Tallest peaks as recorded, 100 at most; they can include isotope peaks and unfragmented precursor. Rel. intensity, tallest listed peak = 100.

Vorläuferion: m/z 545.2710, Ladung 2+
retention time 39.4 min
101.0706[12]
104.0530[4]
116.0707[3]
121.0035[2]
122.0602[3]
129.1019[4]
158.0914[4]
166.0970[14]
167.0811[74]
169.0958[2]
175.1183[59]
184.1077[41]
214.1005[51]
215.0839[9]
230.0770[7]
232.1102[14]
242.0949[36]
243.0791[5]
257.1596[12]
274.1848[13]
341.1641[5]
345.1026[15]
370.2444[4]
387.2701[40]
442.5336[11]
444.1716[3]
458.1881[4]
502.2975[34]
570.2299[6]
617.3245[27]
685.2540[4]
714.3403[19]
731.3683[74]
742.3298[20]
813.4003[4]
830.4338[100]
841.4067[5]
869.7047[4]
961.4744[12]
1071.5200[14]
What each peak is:
175.1183 → y1
274.1848 → y2
387.2701 → y3
502.2975 → y4
617.3245 → y5
731.3683 → y6
830.4338 → y7
961.4744 → y8
158.0914 → y1-NH3
257.1596 → y2-NH3
370.2444 → y3-NH3
714.3403 → y6-NH3
813.4003 → y7-NH3
242.0949 → b2-H2O
243.0791 → b2-NH3
341.1641 → b3-H2O
570.2299 → b5-H2O
685.2540 → b6-H2O
101.0706 → a1
232.1102 → a2
230.0770 → internal ND
345.1026 → internal NDD
444.1716 → internal VNDD
458.1881 → internal NDDL
104.0530 → immonium M
Suggested sequence: QMVNDDLVR
Confidence: 99%
Modified residues: none; Theoretical neutral mass: 1088.5284 Da; Matched intensity: 67%; Source protein: Pyruvate:ferredoxin (Flavodoxin) oxidoreductase (HMPREF9195_00206, A0AA87NRN2); Location: 194-202; Neutral mass: 1088.527 Da; Stretches of unproven order: none

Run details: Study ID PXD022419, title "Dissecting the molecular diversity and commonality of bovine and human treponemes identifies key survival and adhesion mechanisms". Experimental condition: material: cell pellet. The proteins had been digested by trypsin. MS instrument: Q Exactive.